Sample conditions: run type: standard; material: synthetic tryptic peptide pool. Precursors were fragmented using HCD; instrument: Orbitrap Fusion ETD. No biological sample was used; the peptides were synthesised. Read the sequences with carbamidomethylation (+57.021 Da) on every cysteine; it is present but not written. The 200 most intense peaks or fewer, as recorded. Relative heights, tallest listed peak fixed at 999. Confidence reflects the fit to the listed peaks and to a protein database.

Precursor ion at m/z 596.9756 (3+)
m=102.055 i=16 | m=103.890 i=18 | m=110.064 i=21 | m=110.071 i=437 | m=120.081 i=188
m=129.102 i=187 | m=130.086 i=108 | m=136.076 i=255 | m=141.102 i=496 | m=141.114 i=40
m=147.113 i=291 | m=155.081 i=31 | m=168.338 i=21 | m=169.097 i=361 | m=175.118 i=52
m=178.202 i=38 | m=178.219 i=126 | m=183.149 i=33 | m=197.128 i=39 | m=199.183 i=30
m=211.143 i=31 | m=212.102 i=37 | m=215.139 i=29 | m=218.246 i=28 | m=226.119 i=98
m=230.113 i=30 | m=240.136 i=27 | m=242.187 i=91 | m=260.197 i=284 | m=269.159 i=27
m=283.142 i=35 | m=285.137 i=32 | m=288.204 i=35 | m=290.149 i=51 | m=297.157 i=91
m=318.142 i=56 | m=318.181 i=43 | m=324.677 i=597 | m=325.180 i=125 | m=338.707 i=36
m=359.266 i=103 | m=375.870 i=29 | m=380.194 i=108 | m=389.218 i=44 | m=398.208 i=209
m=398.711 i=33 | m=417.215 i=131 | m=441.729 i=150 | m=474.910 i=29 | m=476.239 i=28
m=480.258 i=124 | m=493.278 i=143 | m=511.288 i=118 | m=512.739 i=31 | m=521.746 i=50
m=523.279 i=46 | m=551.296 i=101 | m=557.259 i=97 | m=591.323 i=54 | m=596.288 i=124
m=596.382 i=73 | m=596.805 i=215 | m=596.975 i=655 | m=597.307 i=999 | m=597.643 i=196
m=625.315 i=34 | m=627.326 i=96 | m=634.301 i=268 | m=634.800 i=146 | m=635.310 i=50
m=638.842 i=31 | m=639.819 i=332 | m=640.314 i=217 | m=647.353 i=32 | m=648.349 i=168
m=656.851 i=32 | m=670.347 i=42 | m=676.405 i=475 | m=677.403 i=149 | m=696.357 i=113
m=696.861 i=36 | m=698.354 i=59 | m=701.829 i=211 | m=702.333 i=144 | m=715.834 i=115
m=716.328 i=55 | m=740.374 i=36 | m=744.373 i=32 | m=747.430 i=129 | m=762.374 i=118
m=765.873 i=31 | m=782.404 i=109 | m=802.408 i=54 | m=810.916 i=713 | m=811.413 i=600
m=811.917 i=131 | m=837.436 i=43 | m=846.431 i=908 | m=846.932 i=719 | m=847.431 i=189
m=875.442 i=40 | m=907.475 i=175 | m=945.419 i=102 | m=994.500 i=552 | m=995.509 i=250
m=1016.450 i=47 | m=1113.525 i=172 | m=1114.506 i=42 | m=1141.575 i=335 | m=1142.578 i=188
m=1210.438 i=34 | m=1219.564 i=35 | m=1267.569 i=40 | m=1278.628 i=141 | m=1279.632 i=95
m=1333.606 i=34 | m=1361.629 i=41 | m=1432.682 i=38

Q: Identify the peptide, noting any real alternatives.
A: PAGATIHFSCAPGYVLK (confidence 99%)

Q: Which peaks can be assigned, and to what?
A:
147.113	y1
260.197	y2
359.266	y3
676.405	y6
338.707	y6²⁺
747.430	y7
907.475	y8
994.500	y9
1141.575	y10
1278.628	y11
639.819	y11²⁺
696.357	y12²⁺
782.404	y14²⁺
810.916	y15²⁺
846.431	y16²⁺
169.097	b2
226.119	b3
297.157	b4
398.208	b5
511.288	b6
648.349	b7
324.677	b7²⁺
441.729	b9²⁺
521.746	b10²⁺
1113.525	b11
557.259	b11²⁺
634.301	b13²⁺
715.834	b14²⁺
129.102	y1-H2O
130.086	y1-NH3
242.187	y2-H2O
802.408	y15-NH3²⁺
837.436	y16-H2O²⁺
380.194	b5-H2O
493.278	b6-H2O
512.739	b10-H2O²⁺
141.102	a2
269.159	a4
596.975	prec³⁺
155.081	int. PG
197.128	int. TI-H2O
212.102	int. GAT-H2O
215.139	int. TI
230.113	int. GAT
285.137	int. HF
318.142	int. PGY
417.215	int. PGYV
110.071	imm H
120.081	imm F
136.076	imm Y
325.180	b7²⁺ 13C
597.307	prec³⁺ 13C
597.643	prec³⁺ 13C2
634.800	b13²⁺ 13C
635.310	b13²⁺ 13C2
640.314	y11²⁺ 13C
677.403	y6 13C
696.861	y12²⁺ 13C
716.328	b14²⁺ 13C
811.413	y15²⁺ 13C
811.917	y15²⁺ 13C2
846.932	y16²⁺ 13C
847.431	y16²⁺ 13C2
995.509	y9 13C
1142.578	y10 13C
1279.632	y11 13C

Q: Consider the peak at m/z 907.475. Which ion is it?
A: It is y8 at m/z 907.475: the last 8 residues (CAPGYVLK), charge 1+.

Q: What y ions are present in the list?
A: y1, y2, y3, y6, y7, y8, y9, y10, y11, y12, y14, y15 and y16.

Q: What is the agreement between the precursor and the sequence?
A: Calc. m/z 596.9749, error +1.2 ppm.

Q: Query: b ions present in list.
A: b2, b3, b4, b5, b6, b7, b9, b10, b11, b13 and b14.